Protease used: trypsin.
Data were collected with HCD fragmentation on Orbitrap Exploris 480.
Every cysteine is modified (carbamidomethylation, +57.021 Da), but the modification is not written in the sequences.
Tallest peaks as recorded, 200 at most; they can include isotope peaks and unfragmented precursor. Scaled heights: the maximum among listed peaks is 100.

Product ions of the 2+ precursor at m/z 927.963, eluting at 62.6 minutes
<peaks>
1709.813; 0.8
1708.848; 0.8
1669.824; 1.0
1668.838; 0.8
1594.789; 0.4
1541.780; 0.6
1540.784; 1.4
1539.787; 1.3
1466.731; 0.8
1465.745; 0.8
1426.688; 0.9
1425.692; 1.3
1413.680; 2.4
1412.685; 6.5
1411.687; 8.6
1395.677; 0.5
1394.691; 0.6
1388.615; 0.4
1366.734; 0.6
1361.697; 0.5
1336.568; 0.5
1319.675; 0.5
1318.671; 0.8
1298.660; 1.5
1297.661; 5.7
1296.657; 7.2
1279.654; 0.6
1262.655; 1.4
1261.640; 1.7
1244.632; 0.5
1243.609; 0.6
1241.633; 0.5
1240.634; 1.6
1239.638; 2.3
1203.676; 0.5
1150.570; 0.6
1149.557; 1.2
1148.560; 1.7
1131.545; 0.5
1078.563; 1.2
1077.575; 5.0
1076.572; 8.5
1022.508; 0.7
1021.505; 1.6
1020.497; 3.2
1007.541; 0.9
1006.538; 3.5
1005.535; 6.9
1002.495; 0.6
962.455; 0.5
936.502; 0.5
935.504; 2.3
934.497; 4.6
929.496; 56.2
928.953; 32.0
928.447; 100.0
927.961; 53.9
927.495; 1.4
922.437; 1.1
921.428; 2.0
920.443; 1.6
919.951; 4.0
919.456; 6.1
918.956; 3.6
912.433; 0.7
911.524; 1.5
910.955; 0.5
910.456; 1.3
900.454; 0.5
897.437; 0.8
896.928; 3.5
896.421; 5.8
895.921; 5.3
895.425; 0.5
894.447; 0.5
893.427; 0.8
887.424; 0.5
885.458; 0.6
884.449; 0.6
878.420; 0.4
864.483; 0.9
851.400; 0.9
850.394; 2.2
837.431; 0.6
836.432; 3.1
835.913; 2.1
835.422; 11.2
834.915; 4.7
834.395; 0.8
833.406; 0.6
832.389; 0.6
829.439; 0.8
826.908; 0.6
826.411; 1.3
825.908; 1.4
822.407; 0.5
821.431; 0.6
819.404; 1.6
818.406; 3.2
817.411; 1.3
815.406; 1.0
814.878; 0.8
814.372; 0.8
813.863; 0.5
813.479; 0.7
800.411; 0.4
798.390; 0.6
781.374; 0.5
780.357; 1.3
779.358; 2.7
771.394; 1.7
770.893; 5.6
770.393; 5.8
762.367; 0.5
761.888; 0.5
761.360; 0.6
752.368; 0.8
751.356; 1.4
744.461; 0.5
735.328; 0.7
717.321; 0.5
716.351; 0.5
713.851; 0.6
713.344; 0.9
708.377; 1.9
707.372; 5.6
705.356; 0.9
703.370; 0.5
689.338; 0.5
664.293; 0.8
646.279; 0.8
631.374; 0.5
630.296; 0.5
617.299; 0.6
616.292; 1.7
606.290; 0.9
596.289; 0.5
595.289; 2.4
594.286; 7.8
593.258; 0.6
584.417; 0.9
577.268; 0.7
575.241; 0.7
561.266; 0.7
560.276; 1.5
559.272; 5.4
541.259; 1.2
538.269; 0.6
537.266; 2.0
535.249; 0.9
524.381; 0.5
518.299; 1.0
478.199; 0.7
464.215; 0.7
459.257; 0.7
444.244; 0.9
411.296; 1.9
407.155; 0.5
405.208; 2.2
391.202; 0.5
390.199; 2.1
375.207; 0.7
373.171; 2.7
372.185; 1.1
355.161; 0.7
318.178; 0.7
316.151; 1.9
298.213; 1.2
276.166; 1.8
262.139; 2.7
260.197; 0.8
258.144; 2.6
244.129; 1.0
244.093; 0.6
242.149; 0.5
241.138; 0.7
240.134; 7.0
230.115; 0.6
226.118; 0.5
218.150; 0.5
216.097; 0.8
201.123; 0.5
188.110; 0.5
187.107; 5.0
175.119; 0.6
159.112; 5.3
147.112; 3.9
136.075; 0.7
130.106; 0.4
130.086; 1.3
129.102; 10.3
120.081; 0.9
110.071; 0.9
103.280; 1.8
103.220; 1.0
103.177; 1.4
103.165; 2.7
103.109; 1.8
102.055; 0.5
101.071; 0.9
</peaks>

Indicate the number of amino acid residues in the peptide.
It has 17 residues.

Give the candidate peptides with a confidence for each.
SVEKDGYAAVQLGFQDK (confidence 0.99)

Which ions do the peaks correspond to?
  101.071 Imm-Q
  102.055 Imm-E
  120.081 Imm-F
  129.102 y1-H2O+
  130.086 y1-NH3+
  130.106 y1-H2O+ 13C
  136.075 Imm-Y
  147.112 y1+
  159.112 a2+
  187.107 b2+
  188.110 b2+ 13C
  216.097 internal QD-CO
  240.134 internal EK-H2O
  241.138 internal EK-H2O 13C
  242.149 internal QL
  244.093 internal QD
  244.129 y2-H2O+
  258.144 internal EK
  262.139 y2+
  316.151 b3+
  372.185 y3-H2O+
  373.171 y3-NH3+
  390.199 y3+
  391.202 y3+ 13C
  407.155 internal DGYA
  444.244 b4+
  464.215 internal KDGY
  537.266 y4+
  538.269 y4+ 13C
  541.259 b5-H2O+
  559.272 b5+
  560.276 b5+ 13C
  577.268 y5-NH3+
  594.286 y5+
  595.289 y5+ 13C
  596.289 y5+ 13C2
  616.292 b6+
  617.299 b6+ 13C
  707.372 y6+
  708.377 y6+ 13C
  751.356 a7+
  761.888 y14-NH3++
  770.393 y14++
  770.893 y14++ 13C
  771.394 y14++ 13C2
  779.358 b7+
  780.357 b7+ 13C
  817.411 y7-H2O+
  818.406 y7-NH3+
  819.404 y7-NH3+ 13C
  825.908 y15-H2O++
  826.411 y15-H2O++ 13C
  826.908 y15-H2O++ 13C2
  832.389 b8-H2O+
  834.915 y15++
  835.422 y7+
  836.432 y7+ 13C
  837.431 y7+ 13C2
  850.394 b8+
  851.400 b8+ 13C
  884.449 y16++
  918.956 parent-H2O++
  919.456 parent-NH3++
  919.951 parent-NH3++ 13C
  921.428 b9+
  922.437 b9+ 13C
  927.961 parent++
  934.497 y8+
  935.504 y8+ 13C
  936.502 y8+ 13C2
  1002.495 b10-H2O+
  1005.535 y9+
  1006.538 y9+ 13C
  1007.541 y9+ 13C2
  1020.497 b10+
  1021.505 b10+ 13C
  1022.508 b10+ 13C2
  1076.572 y10+
  1077.575 y10+ 13C
  1148.560 b11+
  1149.557 b11+ 13C
  1150.570 b11+ 13C2
  1239.638 y11+
  1240.634 y11+ 13C
  1241.633 y11+ 13C2
  1261.640 b12+
  1296.657 y12+
  1297.661 y12+ 13C
  1298.660 y12+ 13C2
  1318.671 b13+
  1319.675 b13+ 13C
  1411.687 y13+
  1412.685 y13+ 13C
  1413.680 y13+ 13C2
  1465.745 b14+
  1539.787 y14+
  1540.784 y14+ 13C
  1541.780 y14+ 13C2
  1668.838 y15+

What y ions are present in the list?
y1, y2, y3, y4, y5, y6, y7, y8, y9, y10, y11, y12, y13, y14, y15 and y16.

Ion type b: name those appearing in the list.
b2, b3, b4, b5, b6, b7, b8, b9, b10, b11, b12, b13 and b14.